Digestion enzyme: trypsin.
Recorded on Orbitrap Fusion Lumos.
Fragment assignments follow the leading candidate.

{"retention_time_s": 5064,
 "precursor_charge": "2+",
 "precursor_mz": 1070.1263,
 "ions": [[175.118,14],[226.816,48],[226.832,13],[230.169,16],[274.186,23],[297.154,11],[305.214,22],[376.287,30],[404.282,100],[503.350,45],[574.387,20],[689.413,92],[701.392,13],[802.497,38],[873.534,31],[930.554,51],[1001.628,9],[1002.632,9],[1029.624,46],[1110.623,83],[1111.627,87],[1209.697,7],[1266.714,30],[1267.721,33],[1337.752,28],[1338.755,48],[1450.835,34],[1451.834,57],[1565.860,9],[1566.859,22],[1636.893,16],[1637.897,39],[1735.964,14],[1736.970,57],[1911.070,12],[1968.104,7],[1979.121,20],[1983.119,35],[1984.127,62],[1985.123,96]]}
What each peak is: 175.118 (y1 +R); 274.186 (y2 +V); 701.392 (y6); 1110.623 (y10); 1209.697 (y11 +V); 1266.714 (y12 +G); 1337.752 (y13 +A); 1450.835 (y14 +I); 1565.860 (y15 +D); 1636.893 (y16 +A); 1735.964 (y17 +V); 404.282 (b1 +[+304.2071]-V); 503.350 (b2 +V); 574.387 (b3 +A); 689.413 (b4 +D); 802.497 (b5 +I); 873.534 (b6 +A); 930.554 (b7 +G); 1029.624 (b8 +V); 376.287 (a1); 1001.628 (a8); 297.154 (int. PAQ); 305.214 (intact tag); 1002.632 (a8 13C); 1111.627 (y10 13C); 1267.721 (y12 13C); 1451.834 (y14 13C)
Peptide candidates:
- [+304.2071]-VVADIAGVPAQINIAEVR | very strong, 99%
Modifications: a TMTpro tag on the N-terminus; Elemental formula: C89[13C]7H164N24[15N]2O28; Calculated mass: 2138.2384 Da; Intensity explained: 67%; Bonds covered: 11 of 17; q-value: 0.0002; Stretches of unproven order: P9-I12, N13-E16